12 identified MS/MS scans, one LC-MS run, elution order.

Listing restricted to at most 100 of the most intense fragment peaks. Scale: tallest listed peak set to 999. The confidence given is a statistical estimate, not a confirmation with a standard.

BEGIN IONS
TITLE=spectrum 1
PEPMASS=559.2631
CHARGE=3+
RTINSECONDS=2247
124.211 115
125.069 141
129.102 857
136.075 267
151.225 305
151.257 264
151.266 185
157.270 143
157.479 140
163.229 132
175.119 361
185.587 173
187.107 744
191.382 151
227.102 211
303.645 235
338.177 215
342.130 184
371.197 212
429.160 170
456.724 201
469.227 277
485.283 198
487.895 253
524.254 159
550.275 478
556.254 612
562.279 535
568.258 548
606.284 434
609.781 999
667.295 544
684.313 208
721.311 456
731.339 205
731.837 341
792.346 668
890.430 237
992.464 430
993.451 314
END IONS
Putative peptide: DVKDPESIADHMYR
Posterior probability: 99%
PTMs: none
Order taken from the database: D1-V2, P5-E6, S7-I8
Ion assignments:
* 136.075 = Imm-Y
* 175.119 = y(1)
* 187.107 = a(2)
* 227.102 = internal PE
* 303.645 = y(4)^2
* 338.177 = y(2)
* 342.130 = internal DPE
* 429.160 = internal DPES
* 469.227 = y(3)
* 487.895 = y(12)^3
* 606.284 = y(4)
* 609.781 = y(10)^2
* 667.295 = y(11)^2
* 684.313 = b(6)
* 721.311 = y(5)
* 731.339 = y(12)^2
* 731.837 = y(12)^2 13C
* 792.346 = y(6)
* 992.464 = y(8)

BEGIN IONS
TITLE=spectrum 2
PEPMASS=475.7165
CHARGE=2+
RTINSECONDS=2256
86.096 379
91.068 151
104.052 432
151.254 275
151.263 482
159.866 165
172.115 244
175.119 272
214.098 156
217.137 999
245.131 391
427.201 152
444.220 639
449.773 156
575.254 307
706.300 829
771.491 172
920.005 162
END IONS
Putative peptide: MLMMPGDR
Posterior probability: 99%
PTMs: none
Order taken from the database: M1-L2, P5-D7
Ion assignments:
* 86.096 = Imm-L/I
* 104.052 = Imm-M
* 175.119 = y(1)
* 214.098 = y(4)-NH3^2
* 217.137 = a(2)
* 245.131 = b(2)
* 444.220 = y(4)
* 575.254 = y(5)
* 706.300 = y(6)

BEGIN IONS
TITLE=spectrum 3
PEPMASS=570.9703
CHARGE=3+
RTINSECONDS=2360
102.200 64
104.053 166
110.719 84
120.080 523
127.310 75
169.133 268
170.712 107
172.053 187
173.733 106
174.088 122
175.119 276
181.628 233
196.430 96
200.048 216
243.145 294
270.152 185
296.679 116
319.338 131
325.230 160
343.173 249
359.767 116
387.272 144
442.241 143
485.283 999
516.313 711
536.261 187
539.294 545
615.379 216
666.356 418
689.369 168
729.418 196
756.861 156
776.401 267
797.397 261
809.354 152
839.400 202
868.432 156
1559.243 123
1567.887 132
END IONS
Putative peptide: TALHTAAMANNVELVR
Posterior probability: 99%
PTMs: none
Order taken from the database: T1-A7, L14-V15
Ion assignments:
* 104.053 = Imm-M
* 175.119 = y(1)
* 387.272 = y(3)
* 516.313 = y(4)
* 615.379 = y(5)
* 666.356 = b(7)
* 729.418 = y(6)
* 797.397 = b(8)
* 868.432 = b(9)

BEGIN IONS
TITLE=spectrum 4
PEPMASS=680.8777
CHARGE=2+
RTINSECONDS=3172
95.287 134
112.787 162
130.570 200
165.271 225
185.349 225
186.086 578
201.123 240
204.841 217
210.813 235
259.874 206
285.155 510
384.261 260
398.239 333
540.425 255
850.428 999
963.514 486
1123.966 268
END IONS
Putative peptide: ANVILPASAFTEK
Posterior probability: 90%
PTMs: none
Order taken from the database: A1-N2, P6-K13
Ion assignments:
* 186.086 = b(2)
* 285.155 = b(3)
* 398.239 = b(4)
* 850.428 = y(8)
* 963.514 = y(9)

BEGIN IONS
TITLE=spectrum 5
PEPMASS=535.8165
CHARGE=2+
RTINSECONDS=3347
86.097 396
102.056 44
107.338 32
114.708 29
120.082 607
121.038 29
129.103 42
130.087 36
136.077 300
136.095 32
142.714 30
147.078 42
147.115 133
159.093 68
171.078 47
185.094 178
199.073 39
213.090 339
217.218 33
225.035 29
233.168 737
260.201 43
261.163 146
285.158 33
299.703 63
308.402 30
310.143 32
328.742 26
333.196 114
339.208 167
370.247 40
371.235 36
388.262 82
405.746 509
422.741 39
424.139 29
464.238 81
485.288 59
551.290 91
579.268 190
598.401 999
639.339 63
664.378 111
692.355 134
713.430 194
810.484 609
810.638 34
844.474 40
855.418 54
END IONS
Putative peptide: FLPDPIQIK
Posterior probability: 99%
PTMs: none
Order taken from the database: F1-L2, P5-I6
Ion assignments:
* 86.097 = Imm-L/I
* 120.082 = Imm-F
* 129.103 = y(1)-H2O
* 130.087 = y(1)-NH3
* 147.115 = y(1)
* 185.094 = internal PD-CO
* 213.090 = internal PD
* 233.168 = a(2)
* 260.201 = y(2)
* 261.163 = b(2)
* 299.703 = y(5)^2
* 310.143 = internal PDP
* 339.208 = internal PIQ
* 371.235 = y(3)-NH3
* 388.262 = y(3)
* 405.746 = y(7)^2
* 551.290 = internal PDPIQ
* 598.401 = y(5)
* 664.378 = internal PDPIQI
* 713.430 = y(6)
* 810.484 = y(7)

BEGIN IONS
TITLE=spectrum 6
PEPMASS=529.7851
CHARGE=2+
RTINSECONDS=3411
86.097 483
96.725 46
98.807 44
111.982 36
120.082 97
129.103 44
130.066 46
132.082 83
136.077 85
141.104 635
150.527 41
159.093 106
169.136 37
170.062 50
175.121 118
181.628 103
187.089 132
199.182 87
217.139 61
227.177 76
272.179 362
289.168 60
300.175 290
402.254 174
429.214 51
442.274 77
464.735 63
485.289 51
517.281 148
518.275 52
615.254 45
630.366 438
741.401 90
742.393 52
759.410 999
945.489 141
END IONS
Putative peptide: LWELDLNR
Posterior probability: 99%
PTMs: none
Order taken from the database: none
Ion assignments:
* 86.097 = Imm-L/I
* 159.093 = Imm-W
* 175.121 = y(1)
* 272.179 = a(2)
* 289.168 = y(2)
* 300.175 = b(2)
* 402.254 = y(3)
* 429.214 = b(3)
* 464.735 = y(7)-NH3^2
* 517.281 = y(4)
* 630.366 = y(5)
* 741.401 = y(6)-H2O
* 742.393 = y(6)-NH3
* 759.410 = y(6)
* 945.489 = y(7)

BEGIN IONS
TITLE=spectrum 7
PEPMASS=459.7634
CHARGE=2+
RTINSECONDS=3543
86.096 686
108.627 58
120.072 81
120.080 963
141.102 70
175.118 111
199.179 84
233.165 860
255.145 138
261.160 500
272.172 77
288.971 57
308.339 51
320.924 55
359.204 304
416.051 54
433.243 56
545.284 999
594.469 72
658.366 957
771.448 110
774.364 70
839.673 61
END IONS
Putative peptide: FLIWSPR
Posterior probability: 99%
PTMs: none
Order taken from the database: none
Ion assignments:
* 86.096 = Imm-L/I
* 120.080 = Imm-F
* 175.118 = y(1)
* 233.165 = a(2)
* 255.145 = y(2)-NH3
* 261.160 = b(2)
* 272.172 = y(2)
* 359.204 = y(3)
* 545.284 = y(4)
* 658.366 = y(5)
* 771.448 = y(6)

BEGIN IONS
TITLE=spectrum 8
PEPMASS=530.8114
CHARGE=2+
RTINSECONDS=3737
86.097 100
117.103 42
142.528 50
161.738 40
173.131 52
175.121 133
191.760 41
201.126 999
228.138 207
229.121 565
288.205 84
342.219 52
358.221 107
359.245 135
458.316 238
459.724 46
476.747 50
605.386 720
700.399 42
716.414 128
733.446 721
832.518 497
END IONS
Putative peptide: DIVQFVALR
Posterior probability: 99%
PTMs: none
Order taken from the database: D1-I2
Ion assignments:
* 86.097 = Imm-L/I
* 175.121 = y(1)
* 201.126 = a(2)
* 228.138 = internal VQ
* 229.121 = b(2)
* 288.205 = y(2)
* 342.219 = y(3)-NH3
* 359.245 = y(3)
* 458.316 = y(4)
* 605.386 = y(5)
* 716.414 = y(6)-NH3
* 733.446 = y(6)
* 832.518 = y(7)

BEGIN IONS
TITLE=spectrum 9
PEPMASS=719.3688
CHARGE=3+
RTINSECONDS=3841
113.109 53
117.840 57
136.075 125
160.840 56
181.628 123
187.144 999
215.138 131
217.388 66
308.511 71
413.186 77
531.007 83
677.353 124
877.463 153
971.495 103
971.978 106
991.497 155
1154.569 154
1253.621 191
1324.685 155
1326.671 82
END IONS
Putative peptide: TISTQGMLAVYNSLSEEGKK
Posterior probability: 90%
PTMs: none
Order taken from the database: T1-I2, S3-L8, S13-L14, S15-K20
Ion assignments:
* 136.075 = Imm-Y
* 187.144 = a(2)
* 215.138 = b(2)
* 677.353 = y(6)
* 877.463 = y(8)
* 971.495 = y(18)^2
* 991.497 = y(9)
* 1154.569 = y(10)
* 1253.621 = y(11)
* 1324.685 = y(12)

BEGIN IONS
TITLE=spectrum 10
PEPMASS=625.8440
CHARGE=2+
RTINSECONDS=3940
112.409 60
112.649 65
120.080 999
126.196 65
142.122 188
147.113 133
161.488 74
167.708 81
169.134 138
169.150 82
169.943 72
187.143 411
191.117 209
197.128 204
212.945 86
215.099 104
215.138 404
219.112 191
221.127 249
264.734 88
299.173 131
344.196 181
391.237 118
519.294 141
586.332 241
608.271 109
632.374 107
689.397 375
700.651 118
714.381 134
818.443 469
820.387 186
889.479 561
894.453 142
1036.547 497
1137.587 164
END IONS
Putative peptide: LTFAEGIQMLK
Posterior probability: 99%
PTMs: none
Order taken from the database: M9-L10
Ion assignments:
* 120.080 = Imm-F
* 147.113 = y(1)
* 187.143 = a(2)
* 191.117 = internal FA-CO
* 197.128 = b(2)-H2O
* 215.138 = b(2)
* 219.112 = internal FA
* 299.173 = internal GIQ
* 344.196 = b(3)-H2O
* 391.237 = y(3)
* 519.294 = y(4)
* 632.374 = y(5)
* 689.397 = y(6)
* 714.381 = b(7)-H2O
* 818.443 = y(7)
* 889.479 = y(8)
* 1036.547 = y(9)
* 1137.587 = y(10)

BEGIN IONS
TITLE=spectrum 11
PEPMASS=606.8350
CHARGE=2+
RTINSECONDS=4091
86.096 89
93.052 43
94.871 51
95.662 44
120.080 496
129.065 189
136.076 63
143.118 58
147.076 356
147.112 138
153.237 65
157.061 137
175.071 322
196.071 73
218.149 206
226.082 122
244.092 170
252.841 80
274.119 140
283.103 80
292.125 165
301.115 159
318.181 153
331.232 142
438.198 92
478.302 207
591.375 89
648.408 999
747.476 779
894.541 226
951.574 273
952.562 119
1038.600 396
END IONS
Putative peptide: SSSGFVGLFLAK
Posterior probability: 99%
PTMs: none
Order taken from the database: none
Ion assignments:
* 86.096 = Imm-L/I
* 120.080 = Imm-F
* 147.076 = a(2)
* 147.112 = y(1)
* 157.061 = b(2)-H2O
* 175.071 = b(2)
* 218.149 = y(2)
* 244.092 = b(3)-H2O
* 301.115 = b(4)-H2O
* 318.181 = internal GLF
* 331.232 = y(3)
* 478.302 = y(4)
* 591.375 = y(5)
* 648.408 = y(6)
* 747.476 = y(7)
* 894.541 = y(8)
* 951.574 = y(9)
* 1038.600 = y(10)

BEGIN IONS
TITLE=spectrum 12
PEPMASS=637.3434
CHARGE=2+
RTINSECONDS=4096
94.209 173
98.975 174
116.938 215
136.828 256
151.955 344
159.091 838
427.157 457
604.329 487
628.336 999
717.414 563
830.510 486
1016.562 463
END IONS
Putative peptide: QEWLLAELSGK
Posterior probability: 90%
PTMs: none
Order taken from the database: Q1-E2, A6-K11
Ion assignments:
* 159.091 = Imm-W
* 427.157 = b(3)-NH3
* 604.329 = y(6)
* 628.336 = prec-H2O^2
* 717.414 = y(7)
* 830.510 = y(8)
* 1016.562 = y(9)

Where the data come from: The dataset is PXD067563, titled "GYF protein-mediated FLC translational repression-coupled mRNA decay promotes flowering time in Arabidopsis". Organism(s): Arabidopsis thaliana. The sample: material: seedlings; time: 1 week old; genotype: gyf-1 complemented with pGYF1-GYF1-GFP; treatment: GFP-Trap pull-down; extract: GFP-Trap immunoprecipitate, on-bead digest. Digestion protease: trypsin. Fragmentation by HCD; spectra measured on Orbitrap Eclipse.